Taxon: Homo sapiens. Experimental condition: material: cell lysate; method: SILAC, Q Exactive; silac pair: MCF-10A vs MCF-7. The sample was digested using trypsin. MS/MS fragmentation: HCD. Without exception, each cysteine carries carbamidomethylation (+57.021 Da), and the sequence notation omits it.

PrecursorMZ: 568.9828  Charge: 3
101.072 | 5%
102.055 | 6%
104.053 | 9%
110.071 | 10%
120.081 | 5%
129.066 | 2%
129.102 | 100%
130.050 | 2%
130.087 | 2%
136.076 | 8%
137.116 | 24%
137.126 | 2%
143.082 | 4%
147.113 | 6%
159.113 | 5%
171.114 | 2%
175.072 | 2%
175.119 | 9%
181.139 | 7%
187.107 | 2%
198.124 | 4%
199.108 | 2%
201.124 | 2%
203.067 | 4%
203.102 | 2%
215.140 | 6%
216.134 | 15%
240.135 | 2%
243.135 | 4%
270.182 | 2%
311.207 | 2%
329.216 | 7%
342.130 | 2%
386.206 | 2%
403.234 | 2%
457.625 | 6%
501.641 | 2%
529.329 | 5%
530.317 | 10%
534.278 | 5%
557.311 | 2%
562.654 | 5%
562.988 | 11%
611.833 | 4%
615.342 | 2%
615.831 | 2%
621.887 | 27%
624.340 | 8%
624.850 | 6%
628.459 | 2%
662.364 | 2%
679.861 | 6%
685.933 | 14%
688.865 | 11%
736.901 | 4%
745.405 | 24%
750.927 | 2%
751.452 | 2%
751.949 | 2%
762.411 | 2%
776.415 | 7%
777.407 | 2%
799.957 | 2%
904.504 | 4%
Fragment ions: 129.102 = y1-18, 745.405 = y12^2, 216.134 = b2, 562.988 = parent-18^3, 688.865 = y11^2, 104.053 = immonium M, 624.340 = y10^2, 329.216 = b3, 776.415 = y6, 102.055 = immonium E, 147.113 = y1, 679.861 = y11-18^2, 534.278 = y4, 101.072 = immonium Q, 904.504 = y7, 198.124 = b2-18, 736.901 = y12-17^2, 403.234 = y3, 662.364 = y5, 386.206 = y3-17, 130.087 = y1-17, 615.831 = y10-17^2, 615.342 = y10-18^2, 199.108 = b2-17, 311.207 = b3-18
Possible peptides:
1. SKIETEIKNKMQQK | 0.99
Modified residues: none; Formula: C72H129N21O24S; Calculated mass: 1703.9240 Da; Cleavages seen: 9 of 13; Protein match: Calcyclin-binding protein (CACYBP, Q9HB71); Stretches of unproven order: S1-K2, T5-I7